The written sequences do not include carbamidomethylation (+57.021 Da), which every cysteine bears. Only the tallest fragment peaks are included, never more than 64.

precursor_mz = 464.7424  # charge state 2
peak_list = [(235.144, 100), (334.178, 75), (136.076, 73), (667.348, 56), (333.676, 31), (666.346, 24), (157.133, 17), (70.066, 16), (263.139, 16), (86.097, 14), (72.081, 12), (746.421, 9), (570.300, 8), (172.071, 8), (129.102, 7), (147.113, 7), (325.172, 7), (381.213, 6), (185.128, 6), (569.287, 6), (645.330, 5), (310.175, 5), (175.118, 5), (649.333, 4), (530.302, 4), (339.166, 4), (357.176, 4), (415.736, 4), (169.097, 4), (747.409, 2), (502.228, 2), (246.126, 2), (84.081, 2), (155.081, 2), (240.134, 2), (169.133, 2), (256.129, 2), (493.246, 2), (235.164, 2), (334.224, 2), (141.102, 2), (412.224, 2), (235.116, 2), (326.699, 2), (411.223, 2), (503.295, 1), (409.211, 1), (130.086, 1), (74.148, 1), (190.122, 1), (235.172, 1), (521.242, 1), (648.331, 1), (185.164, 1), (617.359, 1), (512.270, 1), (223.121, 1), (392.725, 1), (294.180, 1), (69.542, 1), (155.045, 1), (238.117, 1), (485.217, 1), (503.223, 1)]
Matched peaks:
y1 +K 147.113
y2 +Y 310.175
y3 +T 411.223
y4 +T 512.270
y5 +G 569.287
y6 +P 666.346
y6^2 333.676
b2 +YV 263.139
y1-H2O 129.102
y1-NH3 130.086
y6-H2O 648.331
y7-H2O 747.409
a2 235.144
int(PG) 155.081
int(PGT-H2O) 238.117
int(PGT) 256.129
int(PGTT) 357.176
imm P 70.066
imm V 72.081
imm K-NH3 84.081
imm Y 136.076
Peptide matches:
- YVPGTTYK: 99%
Modifications: none
Precursor error: +0.1 ppm
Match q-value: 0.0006
From protein: Apolipophorin (PSYICH_LOCUS3168, A0A9P0CET2)
Residues: 41-48
Order taken from the database: Y1-V2

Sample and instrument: Sample origin: Psylliodes chrysocephalus. Proteins were cut into peptides with trypsin. Spectra were acquired by HCD fragmentation; the instrument was Q Exactive.